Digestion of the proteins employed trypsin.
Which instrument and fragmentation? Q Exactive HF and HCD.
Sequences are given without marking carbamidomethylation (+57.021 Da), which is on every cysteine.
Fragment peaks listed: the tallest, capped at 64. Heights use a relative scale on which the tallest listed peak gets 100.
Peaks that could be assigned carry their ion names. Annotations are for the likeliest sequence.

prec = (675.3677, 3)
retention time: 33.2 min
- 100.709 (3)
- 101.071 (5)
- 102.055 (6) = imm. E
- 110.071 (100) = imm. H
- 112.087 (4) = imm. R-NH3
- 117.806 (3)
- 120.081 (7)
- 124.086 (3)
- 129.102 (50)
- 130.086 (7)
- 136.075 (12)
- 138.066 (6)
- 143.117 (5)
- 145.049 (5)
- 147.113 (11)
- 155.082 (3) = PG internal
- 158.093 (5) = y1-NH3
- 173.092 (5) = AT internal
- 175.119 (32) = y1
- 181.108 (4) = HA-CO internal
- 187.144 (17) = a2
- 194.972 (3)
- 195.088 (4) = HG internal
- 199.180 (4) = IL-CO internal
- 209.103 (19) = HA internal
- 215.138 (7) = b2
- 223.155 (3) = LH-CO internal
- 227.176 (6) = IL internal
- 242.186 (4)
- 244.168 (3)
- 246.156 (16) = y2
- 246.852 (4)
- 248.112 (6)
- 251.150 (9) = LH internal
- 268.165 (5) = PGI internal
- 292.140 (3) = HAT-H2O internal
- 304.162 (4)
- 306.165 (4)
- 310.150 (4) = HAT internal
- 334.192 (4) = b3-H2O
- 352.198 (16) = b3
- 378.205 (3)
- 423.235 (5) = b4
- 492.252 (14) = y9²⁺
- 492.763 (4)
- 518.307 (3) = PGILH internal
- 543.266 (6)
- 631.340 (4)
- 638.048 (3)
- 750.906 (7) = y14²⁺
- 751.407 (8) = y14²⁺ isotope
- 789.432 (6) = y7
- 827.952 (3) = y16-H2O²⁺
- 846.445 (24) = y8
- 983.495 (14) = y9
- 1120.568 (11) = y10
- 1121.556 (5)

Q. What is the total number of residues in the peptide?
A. Peptide length = 19 residues.

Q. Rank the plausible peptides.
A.
#1 TLHATPGILHHGGILMEAR (prob. 99%)

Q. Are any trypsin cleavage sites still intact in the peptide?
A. Zero missed sites.

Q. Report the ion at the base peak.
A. m/z 110.071 is due to imm. H, that is, the immonium ion of histidine.